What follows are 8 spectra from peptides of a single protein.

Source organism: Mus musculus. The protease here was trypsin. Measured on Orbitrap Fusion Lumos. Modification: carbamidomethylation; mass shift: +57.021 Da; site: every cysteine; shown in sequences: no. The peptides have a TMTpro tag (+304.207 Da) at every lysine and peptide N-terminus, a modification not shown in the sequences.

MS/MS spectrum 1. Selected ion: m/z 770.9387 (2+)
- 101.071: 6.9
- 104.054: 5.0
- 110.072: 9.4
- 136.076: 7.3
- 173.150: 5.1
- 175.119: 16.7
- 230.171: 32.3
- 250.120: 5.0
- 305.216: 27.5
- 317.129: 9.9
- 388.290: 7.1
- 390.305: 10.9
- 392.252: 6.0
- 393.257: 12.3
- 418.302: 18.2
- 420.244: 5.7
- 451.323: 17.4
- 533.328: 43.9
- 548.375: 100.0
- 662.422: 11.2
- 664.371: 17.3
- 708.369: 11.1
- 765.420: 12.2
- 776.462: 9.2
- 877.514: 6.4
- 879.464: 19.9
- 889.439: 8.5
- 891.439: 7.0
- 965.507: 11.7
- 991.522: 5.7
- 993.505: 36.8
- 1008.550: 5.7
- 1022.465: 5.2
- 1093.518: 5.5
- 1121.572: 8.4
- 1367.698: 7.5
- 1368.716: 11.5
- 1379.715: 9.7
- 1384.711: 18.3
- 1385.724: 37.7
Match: LDMTNNPK, firm
What each peak is: {"451.323": "y(1) +K", "548.375": "y(2) +P", "662.422": "y(3) +N", "776.462": "y(4) +N", "877.514": "y(5) +T", "1008.550": "y(6) +M", "418.302": "b(1) +L", "533.328": "b(2) +D", "664.371": "b(3) +M", "765.420": "b(4) +T", "879.464": "b(5) +N", "993.505": "b(6) +N", "991.522": "y(6)-NH3", "390.305": "a(1)", "965.507": "a(6)", "104.054": "imm(M)", "305.216": "whole tag"}

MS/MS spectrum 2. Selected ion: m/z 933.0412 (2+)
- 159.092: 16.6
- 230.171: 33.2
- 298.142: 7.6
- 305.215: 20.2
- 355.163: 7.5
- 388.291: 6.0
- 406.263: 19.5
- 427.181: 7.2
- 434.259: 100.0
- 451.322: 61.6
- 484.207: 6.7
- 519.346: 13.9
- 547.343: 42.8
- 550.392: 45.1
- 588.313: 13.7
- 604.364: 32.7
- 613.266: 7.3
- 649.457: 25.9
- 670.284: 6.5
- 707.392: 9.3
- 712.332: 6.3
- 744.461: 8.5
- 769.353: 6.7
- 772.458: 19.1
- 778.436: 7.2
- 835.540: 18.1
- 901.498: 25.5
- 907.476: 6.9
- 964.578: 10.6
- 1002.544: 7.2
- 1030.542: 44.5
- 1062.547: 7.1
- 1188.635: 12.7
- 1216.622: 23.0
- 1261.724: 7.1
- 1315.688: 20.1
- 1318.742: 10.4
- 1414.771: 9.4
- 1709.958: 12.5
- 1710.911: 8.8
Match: EIGPAEEWVVK, firm
What each peak is: {"451.322": "y(1) +K", "550.392": "y(2) +V", "649.457": "y(3) +V", "835.540": "y(4) +W", "964.578": "y(5) +E", "1261.724": "y(8) +PAE", "1318.742": "y(9) +G", "434.259": "b(1) +E", "547.343": "b(2) +I", "604.364": "b(3) +G", "772.458": "b(5) +PA", "901.498": "b(6) +E", "1030.542": "b(7) +E", "1216.622": "b(8) +W", "1315.688": "b(9) +V", "1414.771": "b(10) +V", "406.263": "a(1)", "519.346": "a(2)", "744.461": "a(5)", "1002.544": "a(7)", "298.142": "internal PAE", "355.163": "internal GPAE", "427.181": "internal PAEE", "613.266": "internal PAEEW", "712.332": "internal PAEEWV", "159.092": "imm(W)", "305.215": "whole tag"}

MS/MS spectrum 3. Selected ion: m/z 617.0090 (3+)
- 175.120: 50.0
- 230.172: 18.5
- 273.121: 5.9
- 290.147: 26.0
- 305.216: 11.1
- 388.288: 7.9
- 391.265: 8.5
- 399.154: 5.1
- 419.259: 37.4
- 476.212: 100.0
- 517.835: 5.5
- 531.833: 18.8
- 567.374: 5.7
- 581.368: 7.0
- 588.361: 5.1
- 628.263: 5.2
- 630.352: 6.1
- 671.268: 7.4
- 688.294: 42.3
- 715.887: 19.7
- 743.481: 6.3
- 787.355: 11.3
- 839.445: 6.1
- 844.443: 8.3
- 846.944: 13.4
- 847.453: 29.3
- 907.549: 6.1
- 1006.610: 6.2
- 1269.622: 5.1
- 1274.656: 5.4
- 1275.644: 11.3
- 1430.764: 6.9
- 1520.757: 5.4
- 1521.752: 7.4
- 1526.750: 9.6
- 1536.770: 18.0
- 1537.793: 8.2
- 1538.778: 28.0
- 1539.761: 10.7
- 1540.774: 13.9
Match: NPNKVPDGEDR, firm
What each peak is: {"175.120": "y(1) +R", "290.147": "y(2) +D", "476.212": "y(4) +GE", "688.294": "y(6) +PD", "787.355": "y(7) +V", "1430.764": "y(10) +PNK", "715.887": "y(10)++", "419.259": "b(1) +N", "630.352": "b(3) +PN", "531.833": "b(4)++ +K", "581.368": "b(5)++ +V", "273.121": "y(2)-NH3", "671.268": "y(6)-NH3", "391.265": "a(1)", "399.154": "internal PDGE", "743.481": "internal PNKV", "305.216": "whole tag"}

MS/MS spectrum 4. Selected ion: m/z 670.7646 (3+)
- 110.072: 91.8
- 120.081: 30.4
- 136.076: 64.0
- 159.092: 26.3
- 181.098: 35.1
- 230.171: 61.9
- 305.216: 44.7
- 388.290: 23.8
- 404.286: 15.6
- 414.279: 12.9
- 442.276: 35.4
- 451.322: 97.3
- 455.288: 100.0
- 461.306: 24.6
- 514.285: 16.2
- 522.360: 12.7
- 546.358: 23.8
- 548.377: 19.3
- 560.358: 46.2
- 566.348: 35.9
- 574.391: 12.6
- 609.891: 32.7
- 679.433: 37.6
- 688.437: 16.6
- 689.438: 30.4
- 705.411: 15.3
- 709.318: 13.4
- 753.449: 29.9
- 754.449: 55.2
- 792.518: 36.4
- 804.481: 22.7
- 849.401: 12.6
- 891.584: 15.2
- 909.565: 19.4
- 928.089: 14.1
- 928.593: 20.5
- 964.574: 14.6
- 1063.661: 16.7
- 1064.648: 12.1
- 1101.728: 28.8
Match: GKDPLVLLDK, firm
What each peak is: {"451.322": "y(1) +K", "566.348": "y(2) +D", "679.433": "y(3) +L", "792.518": "y(4) +L", "891.584": "y(5) +V", "1101.728": "y(7) +PL", "909.565": "b(3) +GKD", "455.288": "b(3)++", "560.358": "b(5)++ +PL", "609.891": "b(6)++ +V", "305.216": "whole tag"}

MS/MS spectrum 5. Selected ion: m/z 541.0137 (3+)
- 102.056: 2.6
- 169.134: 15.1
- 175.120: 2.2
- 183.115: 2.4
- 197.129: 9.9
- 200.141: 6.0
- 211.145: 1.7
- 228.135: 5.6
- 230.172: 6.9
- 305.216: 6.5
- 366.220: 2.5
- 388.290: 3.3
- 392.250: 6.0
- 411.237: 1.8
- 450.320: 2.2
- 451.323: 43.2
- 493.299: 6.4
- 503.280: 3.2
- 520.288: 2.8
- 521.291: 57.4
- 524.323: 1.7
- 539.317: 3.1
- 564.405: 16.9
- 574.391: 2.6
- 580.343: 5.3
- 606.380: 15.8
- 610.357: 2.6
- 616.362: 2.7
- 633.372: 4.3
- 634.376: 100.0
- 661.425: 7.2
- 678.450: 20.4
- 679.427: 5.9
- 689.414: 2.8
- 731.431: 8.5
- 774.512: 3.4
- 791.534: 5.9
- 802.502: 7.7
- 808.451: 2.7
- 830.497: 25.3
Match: SEIPVINLK, firm
What each peak is: {"451.323": "y(1) +K", "564.405": "y(2) +L", "678.450": "y(3) +N", "791.534": "y(4) +I", "392.250": "b(1) +S", "521.291": "b(2) +E", "634.376": "b(3) +I", "731.431": "b(4) +P", "830.497": "b(5) +V", "661.425": "y(3)-NH3", "774.512": "y(4)-NH3", "503.280": "b(2)-H2O", "616.362": "b(3)-H2O", "493.299": "a(2)", "606.380": "a(3)", "802.502": "a(5)", "169.134": "internal PV-CO", "197.129": "internal PV", "200.141": "internal IN-CO", "211.145": "internal IP", "228.135": "internal IN", "102.056": "imm(E)", "305.216": "whole tag"}

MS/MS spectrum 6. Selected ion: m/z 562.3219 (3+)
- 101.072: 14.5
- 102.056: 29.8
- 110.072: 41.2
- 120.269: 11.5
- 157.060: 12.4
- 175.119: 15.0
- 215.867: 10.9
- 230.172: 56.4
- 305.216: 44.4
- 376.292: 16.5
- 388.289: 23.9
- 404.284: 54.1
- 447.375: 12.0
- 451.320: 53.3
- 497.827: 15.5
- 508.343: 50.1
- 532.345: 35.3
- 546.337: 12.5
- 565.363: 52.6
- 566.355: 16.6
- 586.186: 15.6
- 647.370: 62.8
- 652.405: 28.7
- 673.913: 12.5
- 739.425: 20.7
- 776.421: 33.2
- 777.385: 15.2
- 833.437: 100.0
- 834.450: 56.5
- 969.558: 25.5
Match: VQDEGISSGGK, firm
What each peak is: {"451.320": "y(1) +K", "508.343": "y(2) +G", "565.363": "y(3) +G", "652.405": "y(4) +S", "739.425": "y(5) +S", "404.284": "b(1) +V", "532.345": "b(2) +Q", "647.370": "b(3) +D", "776.421": "b(4) +E", "833.437": "b(5) +G", "376.292": "a(1)", "101.072": "imm(Q)", "102.056": "imm(E)", "305.216": "whole tag"}

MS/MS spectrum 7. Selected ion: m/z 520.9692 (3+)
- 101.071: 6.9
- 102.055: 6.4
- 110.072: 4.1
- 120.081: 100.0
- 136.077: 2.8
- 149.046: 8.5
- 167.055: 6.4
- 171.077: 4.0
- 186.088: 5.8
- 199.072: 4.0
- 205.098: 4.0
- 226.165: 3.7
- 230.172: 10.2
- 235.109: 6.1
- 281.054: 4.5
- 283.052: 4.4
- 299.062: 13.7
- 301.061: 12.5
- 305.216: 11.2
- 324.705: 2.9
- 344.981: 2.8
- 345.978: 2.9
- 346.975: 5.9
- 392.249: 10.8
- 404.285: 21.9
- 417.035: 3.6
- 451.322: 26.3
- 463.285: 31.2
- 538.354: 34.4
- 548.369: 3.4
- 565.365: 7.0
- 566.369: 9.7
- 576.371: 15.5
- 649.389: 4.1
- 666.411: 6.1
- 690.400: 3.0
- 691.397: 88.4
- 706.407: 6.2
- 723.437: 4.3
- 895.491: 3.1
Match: SALDFGQSK, firm
What each peak is: {"451.322": "y(1) +K", "226.165": "y(1)++", "538.354": "y(2) +S", "666.411": "y(3) +Q", "723.437": "y(4) +G", "392.249": "b(1) +S", "463.285": "b(2) +A", "576.371": "b(3) +L", "691.397": "b(4) +D", "895.491": "b(6) +FG", "649.389": "y(3)-NH3", "324.705": "y(3)-H2O++", "706.407": "y(4)-NH3", "186.088": "internal GQ", "205.098": "internal FG", "101.071": "imm(Q)", "120.081": "imm(F)", "305.216": "whole tag"}

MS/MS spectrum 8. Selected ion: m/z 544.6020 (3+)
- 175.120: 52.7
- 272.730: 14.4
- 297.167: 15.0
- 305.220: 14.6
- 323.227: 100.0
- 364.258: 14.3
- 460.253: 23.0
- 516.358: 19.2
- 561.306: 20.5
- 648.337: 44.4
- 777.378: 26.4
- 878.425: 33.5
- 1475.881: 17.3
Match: TSCTTESTGLDR, firm
What each peak is: {"175.120": "y(1) +R", "460.253": "y(4) +GLD", "561.306": "y(5) +T", "648.337": "y(6) +S", "777.378": "y(7) +E", "878.425": "y(8) +T"}

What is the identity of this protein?
Reticulon-3 (Rtn3, Q9ES97).

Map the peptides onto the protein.
GKDPLVLLDK (118-127), EIGPAEEWVVK (172-182), NPNKVPDGEDR (188-198), SALDFGQSK (199-207), TSCTTESTGLDR (342-353), SEIPVINLK (358-366), LDMTNNPK (550-557), VQDEGISSGGK (697-707).

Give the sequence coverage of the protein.
In residues: 81 of 964, or 8%.